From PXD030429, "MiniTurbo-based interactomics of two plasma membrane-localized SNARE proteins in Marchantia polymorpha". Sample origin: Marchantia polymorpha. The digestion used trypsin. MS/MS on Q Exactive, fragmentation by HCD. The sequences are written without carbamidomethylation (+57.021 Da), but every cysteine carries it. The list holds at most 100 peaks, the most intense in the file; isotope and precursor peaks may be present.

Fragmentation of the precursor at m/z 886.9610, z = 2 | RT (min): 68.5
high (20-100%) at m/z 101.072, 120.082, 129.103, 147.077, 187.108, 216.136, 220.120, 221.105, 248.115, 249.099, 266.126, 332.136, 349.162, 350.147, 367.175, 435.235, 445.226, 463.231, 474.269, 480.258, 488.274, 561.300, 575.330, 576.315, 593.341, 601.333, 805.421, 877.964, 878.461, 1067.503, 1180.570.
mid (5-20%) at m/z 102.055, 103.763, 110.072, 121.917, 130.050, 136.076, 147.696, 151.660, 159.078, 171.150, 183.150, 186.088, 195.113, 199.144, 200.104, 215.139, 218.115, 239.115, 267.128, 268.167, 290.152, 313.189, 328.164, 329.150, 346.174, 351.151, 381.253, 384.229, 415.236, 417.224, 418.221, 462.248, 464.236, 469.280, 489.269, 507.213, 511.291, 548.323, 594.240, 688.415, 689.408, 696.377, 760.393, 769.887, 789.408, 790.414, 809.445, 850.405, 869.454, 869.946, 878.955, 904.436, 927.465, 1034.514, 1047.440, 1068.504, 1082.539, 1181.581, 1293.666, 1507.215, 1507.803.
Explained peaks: 101.072 a1 | 110.072 immonium H | 130.050 y1-NH3 | 136.076 immonium Y | 147.077 y1 | 200.104 y2-H2O | 215.139 int TL | 216.136 int SK | 218.115 y2 | 221.105 int HT-H2O | 239.115 int HT | 248.115 b2-H2O | 249.099 b2-NH3 | 266.126 b2 | 267.128 b2 13C | 328.164 y3-H2O | 329.150 y3-NH3 | 346.174 y3 | 349.162 b3-H2O | 350.147 b3-NH3 | 351.151 b3-NH3 13C | 367.175 b3 | 462.248 b4-H2O | 463.231 b4-NH3 | 464.236 b4-NH3 13C | 474.269 y4 | 480.258 b4 | 507.213 int IYDD | 561.300 y5 | 575.330 b5-H2O | 576.315 b5-NH3 | 593.341 b5 | 688.415 b6-H2O | 689.408 b6-NH3 | 769.887 b13-NH3^2+ | 789.408 y7 | 790.414 y7 13C | 805.421 b14-NH3^2+ | 877.964 parent-H2O^2+ | 878.461 parent-NH3^2+ | 878.955 parent-NH3^2+ 13C | 904.436 y8 | 1067.503 y9 | 1068.504 y9 13C | 1180.570 y10 | 1181.581 y10 13C | 1293.666 y11 | 1507.803 y13
Rank 1: QHTLIIYDDLSKQAQ (99%)
Calculated mass: 1771.9105 Da
Precursor error: -1.7 ppm
Bond coverage: 12 of 14
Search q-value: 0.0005
Cleavage: one end was not made by the enzyme
Residues the ladder does not order: Q1-H2, D9-L10